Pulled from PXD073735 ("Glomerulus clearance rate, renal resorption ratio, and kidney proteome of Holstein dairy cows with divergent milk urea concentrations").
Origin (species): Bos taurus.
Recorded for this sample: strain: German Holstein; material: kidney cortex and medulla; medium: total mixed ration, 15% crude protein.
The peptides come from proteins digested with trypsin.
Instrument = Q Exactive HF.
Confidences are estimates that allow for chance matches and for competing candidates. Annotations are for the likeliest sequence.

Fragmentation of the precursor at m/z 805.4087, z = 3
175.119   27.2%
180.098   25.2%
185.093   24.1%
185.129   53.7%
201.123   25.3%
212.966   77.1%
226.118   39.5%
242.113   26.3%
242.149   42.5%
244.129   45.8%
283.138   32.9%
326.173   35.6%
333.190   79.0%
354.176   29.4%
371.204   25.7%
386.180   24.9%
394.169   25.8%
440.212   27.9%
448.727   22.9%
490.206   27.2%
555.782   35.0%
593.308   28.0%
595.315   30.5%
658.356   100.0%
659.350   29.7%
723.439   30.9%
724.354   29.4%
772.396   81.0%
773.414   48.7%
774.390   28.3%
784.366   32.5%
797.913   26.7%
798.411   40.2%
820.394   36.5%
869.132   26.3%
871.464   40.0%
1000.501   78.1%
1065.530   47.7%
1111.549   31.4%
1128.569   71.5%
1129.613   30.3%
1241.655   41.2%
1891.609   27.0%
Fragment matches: y2 = 333.190; y5 = 658.356; y6 = 772.396; y7 = 871.464; y8 = 1000.501; y9 = 1128.569; y10 = 1241.655; y14++ = 797.913; b2 = 185.129; b7 = 820.394; y9-NH3 = 1111.549; y9-H2O++ = 555.782; GAL internal = 242.149; PQG internal = 283.138; QPQ internal = 354.176; WAQ internal = 386.180; EVNP internal = 440.212; PQGALQ internal = 595.315; y14++ isotope = 798.411
Proposed sequence: LASYWAQPQGALQEVNPEVWK
Assignment confidence: 90%
Mods: none
Elemental formula: C112H164N28O32
Calculated monoisotopic mass: 2413.2066 Da
Mass error: -1.0 ppm
Share of listed intensity explained: 53%
Bond coverage: 9 of 20
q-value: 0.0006
Protein match: Acylglycerol kinase, mitochondrial (AGK, A6QR07)
Position in protein: 282-302
Precursor neutral mass: 2413.204 Da
Order not fixed by the main ion series: L1-A2, S3-Q7, P8-A11, P17-V19, W20-K21